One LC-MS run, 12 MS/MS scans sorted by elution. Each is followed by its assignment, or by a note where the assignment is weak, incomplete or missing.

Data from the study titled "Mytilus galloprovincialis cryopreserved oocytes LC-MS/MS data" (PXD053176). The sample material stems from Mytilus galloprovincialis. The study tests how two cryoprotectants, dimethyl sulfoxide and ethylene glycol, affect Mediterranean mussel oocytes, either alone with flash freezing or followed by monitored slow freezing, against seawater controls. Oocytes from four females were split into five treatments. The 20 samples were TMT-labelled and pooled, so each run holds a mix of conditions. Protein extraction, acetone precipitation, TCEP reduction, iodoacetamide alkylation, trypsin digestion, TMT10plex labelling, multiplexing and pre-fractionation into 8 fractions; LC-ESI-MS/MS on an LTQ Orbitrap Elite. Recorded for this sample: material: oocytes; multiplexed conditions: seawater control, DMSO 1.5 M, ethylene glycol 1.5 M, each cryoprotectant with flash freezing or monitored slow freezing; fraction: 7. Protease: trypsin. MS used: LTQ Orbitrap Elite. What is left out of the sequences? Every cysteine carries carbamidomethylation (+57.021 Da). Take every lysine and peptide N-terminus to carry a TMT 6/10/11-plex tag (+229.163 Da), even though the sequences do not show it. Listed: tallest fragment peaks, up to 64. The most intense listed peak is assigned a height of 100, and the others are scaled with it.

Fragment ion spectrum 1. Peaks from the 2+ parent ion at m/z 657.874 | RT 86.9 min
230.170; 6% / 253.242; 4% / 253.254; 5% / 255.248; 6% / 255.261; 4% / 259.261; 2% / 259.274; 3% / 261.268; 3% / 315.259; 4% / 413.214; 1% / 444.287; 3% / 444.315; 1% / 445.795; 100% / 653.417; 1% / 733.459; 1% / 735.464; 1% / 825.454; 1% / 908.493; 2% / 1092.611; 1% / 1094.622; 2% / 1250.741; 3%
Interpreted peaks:
y9	825.45
y4-17	413.21
y10-64	908.49
b5-64	653.42
a1	315.26
whole tag	230.17
Plausible peptides: {"IM(ox)GIGPAPASR": "60%", "something else": "40%"}
Measured neutral mass: 1313.733 Da

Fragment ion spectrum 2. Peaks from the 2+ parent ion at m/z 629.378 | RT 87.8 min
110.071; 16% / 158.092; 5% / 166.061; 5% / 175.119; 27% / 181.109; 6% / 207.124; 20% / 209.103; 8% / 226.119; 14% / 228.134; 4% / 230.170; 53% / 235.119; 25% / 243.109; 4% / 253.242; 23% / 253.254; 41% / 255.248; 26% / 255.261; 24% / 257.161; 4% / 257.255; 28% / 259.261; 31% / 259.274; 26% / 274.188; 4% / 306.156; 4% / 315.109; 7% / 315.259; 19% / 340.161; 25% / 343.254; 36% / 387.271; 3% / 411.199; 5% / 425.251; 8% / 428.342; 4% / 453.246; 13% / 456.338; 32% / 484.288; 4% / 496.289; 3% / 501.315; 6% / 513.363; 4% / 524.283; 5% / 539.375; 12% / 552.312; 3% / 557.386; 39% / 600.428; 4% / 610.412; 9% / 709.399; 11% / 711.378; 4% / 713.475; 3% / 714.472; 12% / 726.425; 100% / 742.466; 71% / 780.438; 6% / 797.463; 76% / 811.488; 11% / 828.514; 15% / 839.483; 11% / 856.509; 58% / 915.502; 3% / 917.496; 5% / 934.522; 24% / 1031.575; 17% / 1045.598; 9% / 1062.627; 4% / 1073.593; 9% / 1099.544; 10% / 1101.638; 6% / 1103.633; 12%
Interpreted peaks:
y1 +R	175.12
y9	915.50
b1 +L	343.25
b2 +L	456.34
b5 +VSA	713.48
y1-17	158.09
a1	315.26
a2	428.34
whole tag	230.17
Plausible peptides: {"LLVSAAQGNR": "90%"}
Protein's organism: Mytilus galloprovincialis
Measured neutral mass: 1256.741 Da
Probable second peptide in the scan: ILTANNPHAPQNIVR (3+), giving y2 274.19, y3 387.27, y4 501.32, b3 557.39, y6 726.43, b5 742.47, y7 797.46, b6 856.51, y8 934.52, y9 1031.58

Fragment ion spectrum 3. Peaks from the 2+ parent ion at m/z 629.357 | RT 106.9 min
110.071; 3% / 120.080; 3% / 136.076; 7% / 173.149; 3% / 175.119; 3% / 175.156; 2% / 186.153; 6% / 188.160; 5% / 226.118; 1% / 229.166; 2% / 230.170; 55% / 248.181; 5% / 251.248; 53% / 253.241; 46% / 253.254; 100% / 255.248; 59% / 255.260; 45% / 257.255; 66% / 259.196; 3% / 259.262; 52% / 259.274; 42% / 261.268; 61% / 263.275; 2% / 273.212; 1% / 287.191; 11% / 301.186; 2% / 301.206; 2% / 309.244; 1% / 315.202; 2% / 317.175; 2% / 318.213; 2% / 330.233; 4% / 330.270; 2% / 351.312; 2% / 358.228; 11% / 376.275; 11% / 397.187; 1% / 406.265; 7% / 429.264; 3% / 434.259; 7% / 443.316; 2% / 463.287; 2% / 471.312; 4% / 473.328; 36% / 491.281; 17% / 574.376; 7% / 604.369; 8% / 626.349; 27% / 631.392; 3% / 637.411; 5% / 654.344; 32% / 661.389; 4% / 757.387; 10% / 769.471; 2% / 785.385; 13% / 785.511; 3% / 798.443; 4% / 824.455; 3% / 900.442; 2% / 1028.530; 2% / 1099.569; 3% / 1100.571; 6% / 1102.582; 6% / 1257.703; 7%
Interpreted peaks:
y1 +K	376.28
y2 +P	473.33
y3 +M	604.37
y5 +GY	824.46
b1 +G	287.19
b2 +F	434.26
b3 +G	491.28
b4 +Y	654.34
b5 +M	785.39
a1	259.20
a2	406.27
a3	463.29
a4	626.35
a5	757.39
precursor	1257.70
immonium F	120.08
immonium Y	136.08
whole tag	230.17
Plausible peptides: {"GFGYMPK": "99%"}
Protein's organism: Mytilus galloprovincialis
Measured neutral mass: 1256.699 Da

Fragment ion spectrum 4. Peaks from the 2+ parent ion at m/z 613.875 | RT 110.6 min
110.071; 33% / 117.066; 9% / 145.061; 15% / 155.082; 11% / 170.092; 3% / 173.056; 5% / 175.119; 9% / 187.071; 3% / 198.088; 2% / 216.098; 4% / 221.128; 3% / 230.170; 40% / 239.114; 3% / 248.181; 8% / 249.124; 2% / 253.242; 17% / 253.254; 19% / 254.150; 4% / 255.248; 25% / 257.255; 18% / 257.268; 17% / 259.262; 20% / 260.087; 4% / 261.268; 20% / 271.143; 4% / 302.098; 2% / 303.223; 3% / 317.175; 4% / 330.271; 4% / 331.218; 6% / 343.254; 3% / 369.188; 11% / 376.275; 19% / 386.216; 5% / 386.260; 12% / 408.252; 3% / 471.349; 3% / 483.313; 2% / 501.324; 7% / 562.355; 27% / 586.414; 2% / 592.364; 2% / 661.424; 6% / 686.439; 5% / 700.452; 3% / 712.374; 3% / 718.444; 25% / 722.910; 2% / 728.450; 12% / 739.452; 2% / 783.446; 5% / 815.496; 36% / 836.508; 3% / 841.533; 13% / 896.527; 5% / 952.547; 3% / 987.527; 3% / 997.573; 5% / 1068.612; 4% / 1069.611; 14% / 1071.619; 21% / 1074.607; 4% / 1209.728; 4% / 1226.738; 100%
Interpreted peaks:
y1 +R	175.12
y3 +PN	386.22
y7	783.45
y8 +L	896.53
b1 +T	331.22
b3 +LG	501.32
b5 +NL	728.45
b6 +L	841.53
y3-17	369.19
b3-18	483.31
a1	303.22
a5	700.45
precursor	1226.74
whole tag	230.17
Plausible peptides: {"TLGNLLPNR": "90%"}
Protein's organism: Mytilus galloprovincialis
Measured neutral mass: 1225.735 Da

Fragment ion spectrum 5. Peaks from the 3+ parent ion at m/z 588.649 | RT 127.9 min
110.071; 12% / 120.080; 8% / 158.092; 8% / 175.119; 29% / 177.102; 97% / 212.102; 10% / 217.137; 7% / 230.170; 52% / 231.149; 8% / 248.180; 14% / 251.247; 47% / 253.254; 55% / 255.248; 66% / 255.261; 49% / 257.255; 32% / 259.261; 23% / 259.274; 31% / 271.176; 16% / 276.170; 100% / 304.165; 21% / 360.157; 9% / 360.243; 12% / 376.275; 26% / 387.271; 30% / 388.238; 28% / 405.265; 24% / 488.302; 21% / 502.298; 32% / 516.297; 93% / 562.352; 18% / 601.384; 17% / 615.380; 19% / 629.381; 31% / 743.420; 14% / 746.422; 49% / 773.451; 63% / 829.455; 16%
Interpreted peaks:
y1 +R	175.12
y3 +VL	387.27
y4 +D	502.30
y5 +I	615.38
y6 +M	746.42
b2 +GT	388.24
b3 +Q	516.30
b4 +L	629.38
b5 +N	743.42
y1-17	158.09
y2-17	271.18
y7-64	829.46
a2	360.24
a3	488.30
a4	601.38
internal MID	360.16
whole tag	230.17
Plausible peptides: {"GTQLNQM(ox)MIDVLR": "98%"}
Measured neutral mass: 1762.925 Da

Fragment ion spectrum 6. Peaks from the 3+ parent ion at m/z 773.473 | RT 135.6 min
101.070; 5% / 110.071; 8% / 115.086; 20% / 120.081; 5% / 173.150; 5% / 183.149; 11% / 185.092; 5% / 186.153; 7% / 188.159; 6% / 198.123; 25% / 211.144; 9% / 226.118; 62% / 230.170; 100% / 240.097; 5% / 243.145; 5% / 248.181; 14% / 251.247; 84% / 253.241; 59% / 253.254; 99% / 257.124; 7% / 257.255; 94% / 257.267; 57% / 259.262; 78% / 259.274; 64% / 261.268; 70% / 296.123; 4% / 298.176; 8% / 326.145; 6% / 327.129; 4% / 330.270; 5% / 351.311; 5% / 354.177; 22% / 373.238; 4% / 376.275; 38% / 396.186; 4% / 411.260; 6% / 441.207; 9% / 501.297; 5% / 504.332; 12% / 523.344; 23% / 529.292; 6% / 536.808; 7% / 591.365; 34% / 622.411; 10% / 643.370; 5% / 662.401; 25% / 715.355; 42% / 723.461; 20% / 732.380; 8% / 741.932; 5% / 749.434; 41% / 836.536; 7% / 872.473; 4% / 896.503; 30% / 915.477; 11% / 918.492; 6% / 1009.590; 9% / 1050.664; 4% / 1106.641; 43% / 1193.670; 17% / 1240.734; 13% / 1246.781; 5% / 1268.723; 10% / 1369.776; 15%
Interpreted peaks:
y1 +K	376.28
y2 +F	523.34
y3 +V	622.41
y4 +T	723.46
y5 +I	836.54
y7 +TL	1050.66
y9 +PV	1246.78
b3 +GNQ	529.29
b5 +AD	715.36
b6^2 +K	536.81
b8 +PV	1268.72
b9 +T	1369.78
b10^2 +L	741.93
a2	373.24
a3	501.30
a8	1240.73
immonium Q	101.07
immonium F	120.08
whole tag	230.17
Plausible peptides: {"GNQADKPVTLITVFK": "90%"}
Protein's organism: Mytilus galloprovincialis
Measured neutral mass: 2317.397 Da

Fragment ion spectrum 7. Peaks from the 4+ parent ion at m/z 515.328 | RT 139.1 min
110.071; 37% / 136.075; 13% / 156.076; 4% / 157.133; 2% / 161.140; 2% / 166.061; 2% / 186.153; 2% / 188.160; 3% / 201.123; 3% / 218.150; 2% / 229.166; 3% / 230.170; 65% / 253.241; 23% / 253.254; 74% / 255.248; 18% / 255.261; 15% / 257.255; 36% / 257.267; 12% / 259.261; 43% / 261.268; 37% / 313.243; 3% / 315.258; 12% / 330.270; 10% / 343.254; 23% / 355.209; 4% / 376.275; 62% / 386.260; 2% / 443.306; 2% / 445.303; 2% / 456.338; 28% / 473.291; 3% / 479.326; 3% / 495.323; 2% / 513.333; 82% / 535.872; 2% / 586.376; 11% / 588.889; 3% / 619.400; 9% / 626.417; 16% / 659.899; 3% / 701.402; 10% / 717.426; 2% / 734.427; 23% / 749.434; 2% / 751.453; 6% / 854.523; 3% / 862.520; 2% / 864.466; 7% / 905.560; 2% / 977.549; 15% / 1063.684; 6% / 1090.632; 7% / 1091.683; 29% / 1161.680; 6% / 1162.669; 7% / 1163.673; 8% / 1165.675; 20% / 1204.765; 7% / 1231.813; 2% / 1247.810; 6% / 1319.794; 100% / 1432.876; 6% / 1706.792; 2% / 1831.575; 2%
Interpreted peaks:
y1 +K	376.28
y2 +H	513.33
y3 +L	626.42
y5 +DI	854.52
b1 +I	343.25
b2 +L	456.34
b3 +Y	619.40
b4 +D	734.43
b5 +K	1091.68
b6 +L	1204.77
b7 +D	1319.79
b8 +I	1432.88
y2-18	495.32
a1	315.26
a5	1063.68
internal DK	473.29
internal DKL	586.38
internal DKLD	701.40
internal LYDK	749.43
immonium H	110.07
immonium Y	136.08
whole tag	230.17
Plausible peptides: {"ILYDKLDILHK": "99%"}
Protein's organism: Mytilus galloprovincialis
Measured neutral mass: 2057.283 Da

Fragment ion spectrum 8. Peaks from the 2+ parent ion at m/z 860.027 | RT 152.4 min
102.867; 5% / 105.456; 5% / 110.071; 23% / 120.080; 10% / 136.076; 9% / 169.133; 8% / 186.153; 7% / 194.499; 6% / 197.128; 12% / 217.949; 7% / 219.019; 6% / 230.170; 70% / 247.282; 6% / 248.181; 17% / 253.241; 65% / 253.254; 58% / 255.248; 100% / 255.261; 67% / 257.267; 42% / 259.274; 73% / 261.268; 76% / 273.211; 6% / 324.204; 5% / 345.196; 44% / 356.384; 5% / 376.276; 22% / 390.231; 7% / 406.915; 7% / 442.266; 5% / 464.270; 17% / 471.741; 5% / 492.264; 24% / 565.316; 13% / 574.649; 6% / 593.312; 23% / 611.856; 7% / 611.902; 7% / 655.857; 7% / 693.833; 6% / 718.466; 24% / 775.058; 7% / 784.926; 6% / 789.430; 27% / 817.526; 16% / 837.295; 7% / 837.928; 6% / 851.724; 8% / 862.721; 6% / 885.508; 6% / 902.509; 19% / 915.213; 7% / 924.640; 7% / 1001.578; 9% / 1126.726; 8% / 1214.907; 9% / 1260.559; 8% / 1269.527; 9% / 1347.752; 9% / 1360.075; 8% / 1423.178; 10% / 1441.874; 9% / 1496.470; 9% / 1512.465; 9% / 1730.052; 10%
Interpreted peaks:
y1 +K	376.28
y5	718.47
y6 +V	817.53
y9 +PVL	1126.73
b1 +D	345.20
b2 +F	492.26
b3 +T	593.31
b5 +PV	789.43
b6 +L	902.51
b7 +V	1001.58
a2	464.27
a3	565.32
immonium F	120.08
whole tag	230.17
Plausible peptides: {"DFTPVLVGTALK": "99%"}
Protein's organism: Mytilus galloprovincialis
Measured neutral mass: 1718.039 Da

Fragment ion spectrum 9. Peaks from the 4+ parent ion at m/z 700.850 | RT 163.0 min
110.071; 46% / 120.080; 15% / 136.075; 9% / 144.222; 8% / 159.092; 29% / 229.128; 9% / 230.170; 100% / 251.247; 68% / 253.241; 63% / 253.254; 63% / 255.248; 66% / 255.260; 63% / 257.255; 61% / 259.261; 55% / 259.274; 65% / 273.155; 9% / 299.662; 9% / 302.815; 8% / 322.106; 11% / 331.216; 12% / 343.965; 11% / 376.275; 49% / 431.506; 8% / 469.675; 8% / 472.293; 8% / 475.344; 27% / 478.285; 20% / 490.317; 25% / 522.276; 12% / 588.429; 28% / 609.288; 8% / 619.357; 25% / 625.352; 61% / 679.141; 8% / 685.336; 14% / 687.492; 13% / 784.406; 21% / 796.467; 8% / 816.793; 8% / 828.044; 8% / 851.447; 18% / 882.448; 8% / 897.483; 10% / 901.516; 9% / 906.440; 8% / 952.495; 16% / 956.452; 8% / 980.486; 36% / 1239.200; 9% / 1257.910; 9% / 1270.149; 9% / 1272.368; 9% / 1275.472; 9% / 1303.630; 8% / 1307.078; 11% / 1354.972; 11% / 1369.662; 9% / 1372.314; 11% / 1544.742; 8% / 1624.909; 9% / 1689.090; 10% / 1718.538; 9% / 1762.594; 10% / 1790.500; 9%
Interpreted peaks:
y1 +K	376.28
y2 +N	490.32
y3 +E	619.36
b2 +YE	522.28
b3 +Y	685.34
b4 +V	784.41
b5 +L	897.48
immonium H	110.07
immonium Y	136.08
immonium W	159.09
whole tag	230.17
Plausible peptides: {"YEYVLNMNHVMDGWSIENK": "90%"}
Protein's organism: Mytilus galloprovincialis
Measured neutral mass: 2799.371 Da
Probable second peptide in the scan: TFFPEEISSM(ox)VLVK (3+), giving y2 475.34, b2 478.29, y3 588.43, b3 625.35, y4 687.49, b5 851.45, b6 980.49

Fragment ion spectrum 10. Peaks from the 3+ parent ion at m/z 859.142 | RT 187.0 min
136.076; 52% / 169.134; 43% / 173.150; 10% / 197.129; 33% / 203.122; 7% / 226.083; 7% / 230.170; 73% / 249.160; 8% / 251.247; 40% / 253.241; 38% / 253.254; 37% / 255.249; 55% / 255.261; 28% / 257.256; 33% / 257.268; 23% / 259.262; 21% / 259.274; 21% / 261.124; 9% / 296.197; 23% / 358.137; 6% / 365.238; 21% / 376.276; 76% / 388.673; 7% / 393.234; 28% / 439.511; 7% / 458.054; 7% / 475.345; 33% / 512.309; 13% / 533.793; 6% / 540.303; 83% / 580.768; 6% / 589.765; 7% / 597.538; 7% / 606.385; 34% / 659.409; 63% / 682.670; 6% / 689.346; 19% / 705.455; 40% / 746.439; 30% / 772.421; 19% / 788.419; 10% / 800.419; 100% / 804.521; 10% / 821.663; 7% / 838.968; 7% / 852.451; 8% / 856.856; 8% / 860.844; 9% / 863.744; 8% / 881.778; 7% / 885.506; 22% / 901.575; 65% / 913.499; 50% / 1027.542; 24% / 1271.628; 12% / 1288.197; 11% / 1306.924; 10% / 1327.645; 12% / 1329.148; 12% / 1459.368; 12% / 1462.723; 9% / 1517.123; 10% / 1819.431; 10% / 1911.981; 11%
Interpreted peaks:
y1 +K	376.28
y2 +V	475.35
y3 +M	606.39
y4 +V	705.46
y5 +V	804.52
y6 +P	901.58
b1 +Y	393.23
b2 +F	540.30
b4 +PY	800.42
b5 +L	913.50
b6 +N	1027.54
b9 +QDG	1327.65
a1	365.24
a2	512.31
a4	772.42
a5	885.51
internal PV-28	169.13
internal PV	197.13
internal PY	261.12
internal PVV	296.20
internal NQD	358.14
immonium Y	136.08
whole tag	230.17
Plausible peptides: {"YFPYLNQDGYLAPVVMVK": "99%"}
Protein's organism: Mytilus galloprovincialis
Measured neutral mass: 2574.404 Da

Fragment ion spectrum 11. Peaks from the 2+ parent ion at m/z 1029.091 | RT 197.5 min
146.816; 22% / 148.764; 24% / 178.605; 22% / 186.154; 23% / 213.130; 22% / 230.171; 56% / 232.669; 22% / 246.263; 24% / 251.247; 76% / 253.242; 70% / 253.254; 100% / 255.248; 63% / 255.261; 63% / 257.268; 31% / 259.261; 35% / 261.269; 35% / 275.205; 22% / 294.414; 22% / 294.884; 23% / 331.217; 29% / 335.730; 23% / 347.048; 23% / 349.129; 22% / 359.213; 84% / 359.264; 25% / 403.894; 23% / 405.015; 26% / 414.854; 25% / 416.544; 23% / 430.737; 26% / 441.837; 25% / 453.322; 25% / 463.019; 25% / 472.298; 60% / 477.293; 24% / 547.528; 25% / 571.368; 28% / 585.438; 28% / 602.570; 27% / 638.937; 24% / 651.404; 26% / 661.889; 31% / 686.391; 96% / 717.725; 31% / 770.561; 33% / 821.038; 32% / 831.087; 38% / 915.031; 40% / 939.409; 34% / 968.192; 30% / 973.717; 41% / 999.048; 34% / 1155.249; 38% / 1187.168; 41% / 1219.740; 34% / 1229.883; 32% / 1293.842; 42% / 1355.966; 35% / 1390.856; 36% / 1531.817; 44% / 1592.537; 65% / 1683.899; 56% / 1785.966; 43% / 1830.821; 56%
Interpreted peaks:
y4	651.40
b1 +E	359.21
b2 +L	472.30
b3 +V	571.37
b4 +D	686.39
a1	331.22
whole tag	230.17
Plausible peptides: {"ELVDPYFVLTFAGK": "90%"}
Protein's organism: Mytilus galloprovincialis
Measured neutral mass: 2056.167 Da

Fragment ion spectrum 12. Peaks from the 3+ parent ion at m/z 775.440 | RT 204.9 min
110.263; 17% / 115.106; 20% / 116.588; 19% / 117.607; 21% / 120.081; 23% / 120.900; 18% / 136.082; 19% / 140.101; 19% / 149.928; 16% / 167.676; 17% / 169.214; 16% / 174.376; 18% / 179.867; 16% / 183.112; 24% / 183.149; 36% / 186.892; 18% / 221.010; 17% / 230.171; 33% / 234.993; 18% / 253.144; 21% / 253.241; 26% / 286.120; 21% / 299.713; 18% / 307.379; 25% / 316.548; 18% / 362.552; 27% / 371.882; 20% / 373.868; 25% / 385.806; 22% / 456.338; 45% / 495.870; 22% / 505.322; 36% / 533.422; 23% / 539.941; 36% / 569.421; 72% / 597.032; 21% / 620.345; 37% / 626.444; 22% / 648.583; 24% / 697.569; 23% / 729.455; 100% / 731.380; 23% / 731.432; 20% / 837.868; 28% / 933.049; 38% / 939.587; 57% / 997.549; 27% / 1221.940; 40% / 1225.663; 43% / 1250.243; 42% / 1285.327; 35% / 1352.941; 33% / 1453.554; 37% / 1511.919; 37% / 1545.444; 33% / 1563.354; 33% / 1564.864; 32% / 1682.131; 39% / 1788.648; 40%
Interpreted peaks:
y2 +EK	505.32
y3 +D	620.35
y6 +TYI	997.55
b2 +II	456.34
b3 +L	569.42
b4 +C	729.46
b6 +PI	939.59
whole tag	230.17
Plausible peptides: {"IILCPIMSAVTYIDEK": "90%"}
Protein's organism: Mytilus galloprovincialis
Measured neutral mass: 2323.298 Da